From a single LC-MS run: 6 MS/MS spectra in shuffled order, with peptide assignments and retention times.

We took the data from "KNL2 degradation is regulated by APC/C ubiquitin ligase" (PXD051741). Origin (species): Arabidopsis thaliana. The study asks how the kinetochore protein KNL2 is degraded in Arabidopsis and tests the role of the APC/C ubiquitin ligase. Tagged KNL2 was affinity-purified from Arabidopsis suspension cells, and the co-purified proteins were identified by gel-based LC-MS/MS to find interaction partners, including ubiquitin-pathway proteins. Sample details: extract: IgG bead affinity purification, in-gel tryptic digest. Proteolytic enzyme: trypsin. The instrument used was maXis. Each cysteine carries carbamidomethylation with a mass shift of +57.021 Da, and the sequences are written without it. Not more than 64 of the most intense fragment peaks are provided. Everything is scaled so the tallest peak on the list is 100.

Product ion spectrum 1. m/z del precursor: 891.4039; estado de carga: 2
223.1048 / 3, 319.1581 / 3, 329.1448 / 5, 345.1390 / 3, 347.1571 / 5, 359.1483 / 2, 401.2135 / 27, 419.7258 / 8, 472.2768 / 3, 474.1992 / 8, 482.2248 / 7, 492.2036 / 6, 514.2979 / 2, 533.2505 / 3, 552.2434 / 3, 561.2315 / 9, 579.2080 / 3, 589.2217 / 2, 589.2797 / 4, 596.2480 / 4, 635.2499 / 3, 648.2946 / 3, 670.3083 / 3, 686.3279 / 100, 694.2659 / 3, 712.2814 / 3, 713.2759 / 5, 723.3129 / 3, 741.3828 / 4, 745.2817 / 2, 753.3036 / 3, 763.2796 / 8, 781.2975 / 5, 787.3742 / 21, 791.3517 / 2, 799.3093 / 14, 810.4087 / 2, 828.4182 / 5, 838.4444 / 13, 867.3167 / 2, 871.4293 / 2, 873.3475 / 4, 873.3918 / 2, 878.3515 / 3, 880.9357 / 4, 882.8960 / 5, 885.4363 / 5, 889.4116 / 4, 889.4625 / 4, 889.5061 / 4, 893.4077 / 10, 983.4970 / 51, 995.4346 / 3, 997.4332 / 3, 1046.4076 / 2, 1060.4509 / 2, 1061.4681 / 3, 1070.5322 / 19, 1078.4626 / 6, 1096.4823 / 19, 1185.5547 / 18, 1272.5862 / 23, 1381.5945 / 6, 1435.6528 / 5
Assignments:
| m/z | ion |
|---|---|
| 401.2135 | y3 +PER |
| 589.2797 | y5 +GM |
| 686.3279 | y6 +P |
| 787.3742 | y7 +T |
| 983.4970 | y9 +PV |
| 1070.5322 | y10 +S |
| 1185.5547 | y11 +D |
| 1272.5862 | y12 +S |
| 1435.6528 | y13 +Y |
| 347.1571 | b4 |
| 712.2814 | b7 +YSD |
| 799.3093 | b8 +S |
| 995.4346 | b10 +PV |
| 1096.4823 | b11 +T |
| 1381.5945 | b14 +PGM |
| 329.1448 | b4-H2O |
| 492.2036 | b5-H2O |
| 694.2659 | b7-H2O |
| 781.2975 | b8-H2O |
| 878.3515 | b9-H2O |
| 1078.4626 | b11-H2O |
| 882.8960 | p-NH3^2 |
Assignment: TTGSYSDSPVTPGMPER (confidence 99%)
Eluted at 31.4 min

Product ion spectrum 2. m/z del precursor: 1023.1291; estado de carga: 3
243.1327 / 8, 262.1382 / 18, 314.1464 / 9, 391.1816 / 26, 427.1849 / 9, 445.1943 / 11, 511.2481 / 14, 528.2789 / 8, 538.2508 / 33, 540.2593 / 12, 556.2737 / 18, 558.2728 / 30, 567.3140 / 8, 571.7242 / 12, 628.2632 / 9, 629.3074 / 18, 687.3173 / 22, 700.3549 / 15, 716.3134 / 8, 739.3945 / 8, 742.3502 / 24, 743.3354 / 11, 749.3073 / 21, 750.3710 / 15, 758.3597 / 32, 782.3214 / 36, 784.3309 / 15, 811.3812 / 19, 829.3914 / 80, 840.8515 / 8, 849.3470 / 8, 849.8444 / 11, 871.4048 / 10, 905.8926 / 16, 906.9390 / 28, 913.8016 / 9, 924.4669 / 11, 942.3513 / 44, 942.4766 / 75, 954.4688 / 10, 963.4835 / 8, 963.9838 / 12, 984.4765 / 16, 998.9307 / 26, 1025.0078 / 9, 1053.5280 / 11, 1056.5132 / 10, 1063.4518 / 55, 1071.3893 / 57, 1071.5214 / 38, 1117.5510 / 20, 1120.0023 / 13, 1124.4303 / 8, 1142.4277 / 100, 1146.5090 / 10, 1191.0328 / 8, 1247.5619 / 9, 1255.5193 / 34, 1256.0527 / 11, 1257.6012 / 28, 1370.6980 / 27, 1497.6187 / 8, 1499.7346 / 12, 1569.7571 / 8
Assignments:
| m/z | ion |
|---|---|
| 262.1382 | y2 +DK |
| 391.1816 | y3 +E |
| 538.2508 | y4 +F |
| 782.3214 | y6 +DE |
| 942.3513 | y7 +C |
| 1071.3893 | y8 +E |
| 1142.4277 | y9 +A |
| 571.7242 | y9^2 |
| 1255.5193 | y10 +L |
| 628.2632 | y10^2 |
| 1497.6187 | y12 +NQ |
| 749.3073 | y12^2 |
| 849.3470 | y14^2 +EA |
| 905.8926 | y15^2 +L |
| 998.9307 | y16^2 +W |
| 1063.4518 | y17^2 +E |
| 1120.0023 | y18^2 +I |
| 1191.0328 | y20^2 +AA |
| 243.1327 | b2 +IE |
| 445.1943 | b4 +DS |
| 558.2728 | b5 +I |
| 687.3173 | b6 +E |
| 758.3597 | b7 +A |
| 829.3914 | b8 +A |
| 942.4766 | b9 +I |
| 1071.5214 | b10 +E |
| 1257.6012 | b11 +W |
| 1370.6980 | b12 +L |
| 1499.7346 | b13 +E |
| 1124.4303 | y9-H2O |
| 840.8515 | y14-NH3^2 |
| 1146.5090 | y19-H2O^2 |
| 427.1849 | b4-H2O |
| 540.2593 | b5-H2O |
| 811.3812 | b8-H2O |
| 924.4669 | b9-H2O |
| 314.1464 | ANQ internal |
| 849.8444 | y14^2 isotope |
Assignment: IEDSIEAAIEWLEANQLAECDEFEDK (confidence 99%)
Eluted at 64.9 min

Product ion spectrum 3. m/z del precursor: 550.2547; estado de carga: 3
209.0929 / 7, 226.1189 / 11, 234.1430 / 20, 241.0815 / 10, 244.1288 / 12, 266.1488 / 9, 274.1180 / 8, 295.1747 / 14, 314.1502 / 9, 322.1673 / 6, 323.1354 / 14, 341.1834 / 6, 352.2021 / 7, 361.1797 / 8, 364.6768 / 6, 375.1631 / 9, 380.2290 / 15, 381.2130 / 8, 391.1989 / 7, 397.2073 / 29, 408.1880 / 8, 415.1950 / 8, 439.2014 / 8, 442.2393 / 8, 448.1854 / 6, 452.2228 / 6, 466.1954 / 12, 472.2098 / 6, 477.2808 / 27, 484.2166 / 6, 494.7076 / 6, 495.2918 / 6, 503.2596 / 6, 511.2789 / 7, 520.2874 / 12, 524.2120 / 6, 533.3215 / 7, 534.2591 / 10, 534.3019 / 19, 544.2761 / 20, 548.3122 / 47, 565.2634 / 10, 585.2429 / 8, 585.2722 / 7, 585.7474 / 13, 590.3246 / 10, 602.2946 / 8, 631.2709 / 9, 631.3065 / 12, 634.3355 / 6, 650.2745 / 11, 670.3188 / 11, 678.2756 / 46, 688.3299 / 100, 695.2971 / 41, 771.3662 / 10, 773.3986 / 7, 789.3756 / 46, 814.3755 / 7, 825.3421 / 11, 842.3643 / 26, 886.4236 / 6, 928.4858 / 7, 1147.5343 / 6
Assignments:
| m/z | ion |
|---|---|
| 234.1430 | y2 +SK |
| 397.2073 | y3 +Y |
| 544.2761 | y4 +F |
| 631.3065 | y5 +S |
| 688.3299 | y6 +G |
| 789.3756 | y7 +T |
| 1147.5343 | y10 +PNF |
| 670.3188 | y6-H2O |
| 771.3662 | y7-H2O |
| 565.2634 | y10-H2O^2 |
| 241.0815 | b2-H2O |
| 695.2971 | b6-H2O |
| 842.3643 | b7-H2O |
| 472.2098 | b8-H2O^2 |
| 341.1834 | DKP internal |
Assignment: EEDKPNFTGSFYSK (confidence 99%)
Eluted at 31.8 min

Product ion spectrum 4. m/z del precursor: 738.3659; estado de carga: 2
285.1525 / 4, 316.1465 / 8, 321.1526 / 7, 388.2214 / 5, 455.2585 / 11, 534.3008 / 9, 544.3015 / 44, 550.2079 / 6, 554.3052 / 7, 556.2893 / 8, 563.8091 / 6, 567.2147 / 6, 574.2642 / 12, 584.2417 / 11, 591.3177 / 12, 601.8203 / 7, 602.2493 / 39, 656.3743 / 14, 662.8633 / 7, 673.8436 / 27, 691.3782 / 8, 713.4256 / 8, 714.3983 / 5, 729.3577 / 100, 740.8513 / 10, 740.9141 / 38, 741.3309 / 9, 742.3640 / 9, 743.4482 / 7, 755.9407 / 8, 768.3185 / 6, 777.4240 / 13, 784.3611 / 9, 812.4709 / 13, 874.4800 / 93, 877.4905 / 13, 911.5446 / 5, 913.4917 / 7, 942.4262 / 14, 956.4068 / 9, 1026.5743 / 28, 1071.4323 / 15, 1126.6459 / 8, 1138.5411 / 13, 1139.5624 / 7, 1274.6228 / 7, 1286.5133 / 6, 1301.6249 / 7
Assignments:
| m/z | ion |
|---|---|
| 534.3008 | y4 |
| 591.3177 | y5 +G |
| 777.4240 | y7 +SV |
| 874.4800 | y8 +P |
| 544.3015 | y10^2 +GR |
| 601.8203 | y11^2 +D |
| 673.8436 | y13^2 +GS |
| 602.2493 | b6 |
| 942.4262 | b10 |
| 1138.5411 | b12 +PV |
| 1301.6249 | b13 +Y |
| 321.1526 | y2-NH3 |
| 584.2417 | b6-H2O |
| 768.3185 | b8-H2O |
| 729.3577 | p-H2O^2 |
Assignment: EGSDGRPSVGPVYR (confidence 99%)
Eluted at 25.1 min

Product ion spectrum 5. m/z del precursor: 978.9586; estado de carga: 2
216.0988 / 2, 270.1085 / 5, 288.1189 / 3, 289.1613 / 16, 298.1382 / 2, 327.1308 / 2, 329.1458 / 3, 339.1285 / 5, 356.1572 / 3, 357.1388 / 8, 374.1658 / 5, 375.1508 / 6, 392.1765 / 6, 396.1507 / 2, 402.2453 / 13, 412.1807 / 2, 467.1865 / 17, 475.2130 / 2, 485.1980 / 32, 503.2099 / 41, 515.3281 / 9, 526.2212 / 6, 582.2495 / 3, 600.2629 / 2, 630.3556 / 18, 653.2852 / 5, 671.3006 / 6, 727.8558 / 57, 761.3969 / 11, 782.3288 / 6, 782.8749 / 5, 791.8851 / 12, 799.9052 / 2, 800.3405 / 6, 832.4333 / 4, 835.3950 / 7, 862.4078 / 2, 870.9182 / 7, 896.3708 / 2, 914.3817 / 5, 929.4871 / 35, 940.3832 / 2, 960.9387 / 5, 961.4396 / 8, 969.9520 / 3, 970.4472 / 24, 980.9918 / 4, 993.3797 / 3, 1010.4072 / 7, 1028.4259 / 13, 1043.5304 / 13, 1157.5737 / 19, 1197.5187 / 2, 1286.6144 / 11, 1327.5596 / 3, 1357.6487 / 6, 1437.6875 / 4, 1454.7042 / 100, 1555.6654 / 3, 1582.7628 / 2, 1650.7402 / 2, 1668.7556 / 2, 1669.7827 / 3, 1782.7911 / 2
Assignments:
| m/z | ion |
|---|---|
| 289.1613 | y2 +NR |
| 402.2453 | y3 +I |
| 515.3281 | y4 +L |
| 630.3556 | y5 +D |
| 761.3969 | y6 +M |
| 832.4333 | y7 +A |
| 929.4871 | y8 +P |
| 1043.5304 | y9 +N |
| 1157.5737 | y10 +N |
| 1286.6144 | y11 +E |
| 1357.6487 | y12 +A |
| 1454.7042 | y13 +P |
| 727.8558 | y13^2 |
| 1582.7628 | y14 +Q |
| 791.8851 | y14^2 |
| 1669.7827 | y15 +S |
| 835.3950 | y15^2 |
| 870.9182 | y16^2 +A |
| 288.1189 | b3 +ESA |
| 375.1508 | b4 +S |
| 503.2099 | b5 +Q |
| 600.2629 | b6 +P |
| 671.3006 | b7 +A |
| 800.3405 | b8 +E |
| 914.3817 | b9 +N |
| 1028.4259 | b10 +N |
| 1327.5596 | b13 +PAM |
| 1555.6654 | b15 +DL |
| 1668.7556 | b16 +I |
| 1782.7911 | b17 +N |
| 1437.6875 | y13-NH3 |
| 782.8749 | y14-H2O^2 |
| 862.4078 | y16-NH3^2 |
| 270.1085 | b3-H2O |
| 357.1388 | b4-H2O |
| 485.1980 | b5-H2O |
| 582.2495 | b6-H2O |
| 653.2852 | b7-H2O |
| 782.3288 | b8-H2O |
| 896.3708 | b9-H2O |
| 1010.4072 | b10-H2O |
| 1650.7402 | b16-H2O |
| 475.2130 | a5 |
| 969.9520 | p-H2O^2 |
| 970.4472 | p-NH3^2 |
| 216.0988 | SQ internal |
| 298.1382 | PAE internal |
| 374.1658 | SASQ internal |
| 412.1807 | PAEN internal |
| 526.2212 | PAENN internal |
Assignment: ESASQPAENNPAMDLINR (confidence 99%)
Eluted at 38.5 min

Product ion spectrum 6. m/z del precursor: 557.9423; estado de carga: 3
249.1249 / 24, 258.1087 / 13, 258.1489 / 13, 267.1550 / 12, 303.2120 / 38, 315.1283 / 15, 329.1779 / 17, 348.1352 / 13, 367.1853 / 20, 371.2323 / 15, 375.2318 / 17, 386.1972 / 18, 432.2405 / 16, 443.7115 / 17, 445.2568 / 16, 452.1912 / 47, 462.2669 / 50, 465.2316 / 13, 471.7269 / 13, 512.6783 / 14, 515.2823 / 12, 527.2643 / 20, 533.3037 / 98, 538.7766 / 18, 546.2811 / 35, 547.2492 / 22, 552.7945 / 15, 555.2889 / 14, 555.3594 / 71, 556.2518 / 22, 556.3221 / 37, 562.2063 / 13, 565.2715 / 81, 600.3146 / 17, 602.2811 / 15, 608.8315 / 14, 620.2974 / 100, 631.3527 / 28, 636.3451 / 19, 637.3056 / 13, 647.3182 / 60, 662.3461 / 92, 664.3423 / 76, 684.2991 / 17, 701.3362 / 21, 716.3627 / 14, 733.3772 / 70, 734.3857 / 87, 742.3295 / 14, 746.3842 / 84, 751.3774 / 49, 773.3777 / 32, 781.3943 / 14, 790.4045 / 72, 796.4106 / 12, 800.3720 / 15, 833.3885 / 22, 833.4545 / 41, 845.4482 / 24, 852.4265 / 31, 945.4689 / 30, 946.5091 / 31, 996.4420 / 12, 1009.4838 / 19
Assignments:
| m/z | ion |
|---|---|
| 375.2318 | y3 +SIR |
| 462.2669 | y4 +S |
| 533.3037 | y5 +A |
| 267.1550 | y5^2 |
| 662.3461 | y6 +E |
| 790.4045 | y7 +Q |
| 452.1912 | b4 |
| 565.2715 | b5 +L |
| 664.3423 | b6 +V |
| 751.3774 | b7 +S |
| 258.1489 | y5-H2O^2 |
| 773.3777 | y7-NH3 |
| 647.3182 | b6-NH3 |
| 367.1853 | b7-H2O^2 |
| 684.2991 | b13-NH3^2 |
| 636.3451 | a6 |
| 258.1087 | QE internal |
| 315.1283 | NAE internal |
Assignment: HNAELVSMQEASSIR (confidence 99%)
Eluted at 30.3 min